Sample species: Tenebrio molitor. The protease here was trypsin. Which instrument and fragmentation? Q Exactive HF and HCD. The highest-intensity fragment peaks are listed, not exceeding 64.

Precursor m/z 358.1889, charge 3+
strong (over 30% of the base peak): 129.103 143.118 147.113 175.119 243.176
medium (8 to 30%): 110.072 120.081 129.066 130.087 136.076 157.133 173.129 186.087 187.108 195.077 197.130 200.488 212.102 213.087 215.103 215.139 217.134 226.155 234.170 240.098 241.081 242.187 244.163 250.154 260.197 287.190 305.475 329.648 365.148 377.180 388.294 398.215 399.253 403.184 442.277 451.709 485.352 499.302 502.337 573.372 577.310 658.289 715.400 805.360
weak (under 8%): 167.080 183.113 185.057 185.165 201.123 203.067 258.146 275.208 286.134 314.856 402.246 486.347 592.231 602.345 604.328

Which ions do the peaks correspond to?
147.113 is y1 +K, 260.197 is y2 +L, 388.294 is y3 +K, 243.176 is y4^2+ +P, 715.400 is y6 +DD, 129.103 is y1-H2O, 130.087 is y1-NH3, 242.187 is y2-H2O, 241.081 is b2-H2O

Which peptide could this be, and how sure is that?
{"EEVDDPKLK": "high"}

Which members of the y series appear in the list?
y1, y2, y3, y4 and y6.

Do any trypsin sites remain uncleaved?
1, C-terminal to K7.

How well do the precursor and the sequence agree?
Compared with the calculated m/z (358.1889), the error amounts to +0.1 ppm.

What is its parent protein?
Uncharacterized protein (GEV33_006798, A0A8J6HLZ5), residues 282 to 290; number of other genes with the same peptide: 6.